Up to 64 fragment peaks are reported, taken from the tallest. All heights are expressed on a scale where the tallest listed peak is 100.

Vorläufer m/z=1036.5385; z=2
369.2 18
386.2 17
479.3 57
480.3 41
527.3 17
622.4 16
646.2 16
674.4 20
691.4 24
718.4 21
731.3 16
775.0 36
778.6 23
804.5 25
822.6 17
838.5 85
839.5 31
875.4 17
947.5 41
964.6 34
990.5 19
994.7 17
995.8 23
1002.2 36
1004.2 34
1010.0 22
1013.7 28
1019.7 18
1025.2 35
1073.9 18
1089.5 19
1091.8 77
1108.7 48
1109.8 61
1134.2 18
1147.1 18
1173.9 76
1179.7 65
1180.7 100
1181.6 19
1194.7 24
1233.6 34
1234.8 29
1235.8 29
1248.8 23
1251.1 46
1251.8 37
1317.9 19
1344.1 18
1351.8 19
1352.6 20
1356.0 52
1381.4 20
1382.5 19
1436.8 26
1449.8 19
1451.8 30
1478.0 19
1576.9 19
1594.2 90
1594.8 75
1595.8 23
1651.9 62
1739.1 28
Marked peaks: y5 479.3, y7 691.4, y8 838.5, y10 994.7, y11 1108.7, y12 1179.7, y13 1251.1, y14 1351.8, b7 622.4, b9 822.6, b11 964.6, b17 1594.2, y7-NH3 674.4, b9-H2O 804.5, b10-H2O 875.4, b17-NH3 1576.9, y8 isotope 839.5
Proposed peptide: GATAYSAVTAANGVFLVGSSTK - fairly high, 90%
Elemental formula: C91H146N24O31
Calculated monoisotopic mass: 2071.0586 Da
Explained intensity: 30%
Bonds covered: 9 of 21
Precursor neutral mass: 2071.062 Da
Stretches of unproven order: G1-A7, G13-V14, L16-V17, G18-K22

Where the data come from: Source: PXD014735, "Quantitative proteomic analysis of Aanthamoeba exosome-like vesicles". Origin (species): Acanthamoeba castellanii. EVs isolated from cell-free PYG culture medium by centrifugation and exosome isolation reagent; 10 µg protein reduced, alkylated, trypsin digested in solution, desalted; nanoLC-LTQ-Orbitrap, CID, label-free. Sample conditions: strain: ATCC 30010; material: extracellular vesicles from culture supernatant; medium: PYG medium (proteose peptone yeast extract glucose); extract: exosome-like vesicle protein, trypsin digest, desalted. Digestion: trypsin. Acquisition details: instrument LTQ Orbitrap, fragmentation CID. Fragment m/z values are accurate only to about 0.5.